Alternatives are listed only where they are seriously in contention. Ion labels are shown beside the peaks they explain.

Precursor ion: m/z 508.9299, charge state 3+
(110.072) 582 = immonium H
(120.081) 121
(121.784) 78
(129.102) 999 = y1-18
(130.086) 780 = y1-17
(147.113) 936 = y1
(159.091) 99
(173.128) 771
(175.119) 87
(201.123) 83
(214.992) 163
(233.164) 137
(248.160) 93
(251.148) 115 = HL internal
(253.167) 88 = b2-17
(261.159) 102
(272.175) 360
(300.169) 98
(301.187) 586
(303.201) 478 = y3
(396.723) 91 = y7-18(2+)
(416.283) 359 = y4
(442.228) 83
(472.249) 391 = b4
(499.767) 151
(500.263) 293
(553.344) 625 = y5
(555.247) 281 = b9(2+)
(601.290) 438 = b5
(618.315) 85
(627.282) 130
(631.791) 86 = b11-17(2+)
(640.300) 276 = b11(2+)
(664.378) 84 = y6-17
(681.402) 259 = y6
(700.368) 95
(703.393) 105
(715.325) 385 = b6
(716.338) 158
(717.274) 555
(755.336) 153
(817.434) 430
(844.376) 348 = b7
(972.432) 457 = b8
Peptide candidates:
1. LRSDENEQHLGVK, 99%
Elemental formula: C63H105N21O23
Explained intensity: 62%
Bond coverage: 9 of 12
Taxon: Homo sapiens
Measured neutral mass: 1523.768 Da
Order not fixed by the main ion series: L1-D4

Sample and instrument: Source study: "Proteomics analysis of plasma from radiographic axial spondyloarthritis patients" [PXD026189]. The sample was obtained from Homo sapiens. Experimental condition: material: depleted plasma; treatment: adalimumab; clinical group: axial spondyloarthritis, non-responder. Protein digestion was performed with trypsin. Mass spectrometer used: Q Exactive HF.